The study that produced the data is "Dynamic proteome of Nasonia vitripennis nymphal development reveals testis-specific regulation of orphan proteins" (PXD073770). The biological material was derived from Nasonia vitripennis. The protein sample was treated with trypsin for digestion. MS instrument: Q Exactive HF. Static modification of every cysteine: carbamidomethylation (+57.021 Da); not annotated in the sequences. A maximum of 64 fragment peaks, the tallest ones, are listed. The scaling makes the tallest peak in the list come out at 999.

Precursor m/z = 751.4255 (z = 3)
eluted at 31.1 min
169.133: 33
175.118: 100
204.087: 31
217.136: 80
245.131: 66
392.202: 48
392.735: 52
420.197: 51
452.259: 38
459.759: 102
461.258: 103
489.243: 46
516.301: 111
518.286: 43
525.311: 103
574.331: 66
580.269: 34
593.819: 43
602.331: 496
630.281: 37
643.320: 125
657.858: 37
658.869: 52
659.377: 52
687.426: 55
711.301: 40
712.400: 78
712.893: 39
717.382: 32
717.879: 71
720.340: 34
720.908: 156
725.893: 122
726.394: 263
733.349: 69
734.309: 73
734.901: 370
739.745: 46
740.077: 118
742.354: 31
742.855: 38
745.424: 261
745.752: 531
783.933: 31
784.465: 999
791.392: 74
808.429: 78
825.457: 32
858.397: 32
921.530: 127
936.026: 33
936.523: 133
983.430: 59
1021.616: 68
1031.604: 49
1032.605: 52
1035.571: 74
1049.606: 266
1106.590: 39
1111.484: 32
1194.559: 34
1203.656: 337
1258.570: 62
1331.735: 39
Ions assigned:
y1+ 175.118
y7++ 392.735
int(PANH) 420.197
y8-H2O++ 452.259
b8-H2O++ 459.759
b9-H2O++ 516.301
y9++ 518.286
b9++ 525.311
y5+ 574.331
y11-NH3++ 593.819
y11++ 602.331
b12-NH3++ 657.858
y12++ 658.869
y12++ M+1 659.377
b13-H2O++ 725.893
b13-NH3++ 726.394
b13++ 734.901
p-H2O+++ 745.424
p-NH3+++ 745.752
y7+ 784.465
b7+ 808.429
y8+ 921.530
y17++ 936.026
b8+ 936.523
a9+ 1021.616
b9-H2O+ 1031.604
b9-H2O+ M+1 1032.605
y9+ 1035.571
b9+ 1049.606
y11+ 1203.656
b12+ 1331.735
Leading candidate: QPRPVTEKLPANHPLLTGQR
ID confidence: very strong
Modifications: none | Calculated monoisotopic mass: 2251.2549 Da | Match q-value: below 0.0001 | Protein: H(+)-transporting two-sector ATPase (100121100, A0A7M7GEF0) | Residues: 209-228 | Protein's organism: Nasonia vitripennis | Observed mass: 2251.255 Da